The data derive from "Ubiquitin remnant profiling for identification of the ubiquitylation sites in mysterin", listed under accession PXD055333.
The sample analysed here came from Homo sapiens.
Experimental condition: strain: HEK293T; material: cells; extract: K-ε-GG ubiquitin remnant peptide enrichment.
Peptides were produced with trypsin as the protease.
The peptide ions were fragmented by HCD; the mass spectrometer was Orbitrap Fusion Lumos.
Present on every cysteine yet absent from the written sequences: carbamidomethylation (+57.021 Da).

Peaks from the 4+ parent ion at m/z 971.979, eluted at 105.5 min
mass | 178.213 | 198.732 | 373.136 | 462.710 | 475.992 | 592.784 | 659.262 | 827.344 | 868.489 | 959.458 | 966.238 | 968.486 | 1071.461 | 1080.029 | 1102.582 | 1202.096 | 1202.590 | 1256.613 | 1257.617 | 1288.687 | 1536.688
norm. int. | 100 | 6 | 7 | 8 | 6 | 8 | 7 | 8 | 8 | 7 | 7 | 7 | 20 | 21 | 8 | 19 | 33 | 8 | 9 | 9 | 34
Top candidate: TGGAEDGAPAPFIAVQPFPALLDLPMGSDAVK[GG]ASCGSR
Confidence in the match: 60%
Neutral mass: 3883.887 Da
Matched peaks: 1536.688 is y14, 1080.029 is y20^2, 1202.096 is y22^2 +PF, 659.262 is b8, 827.344 is b10 +PA, 1071.461 is b12 +PF, 1257.617 is y23-NH3^2, 373.136 is internal GAED, 1202.590 is y22^2+i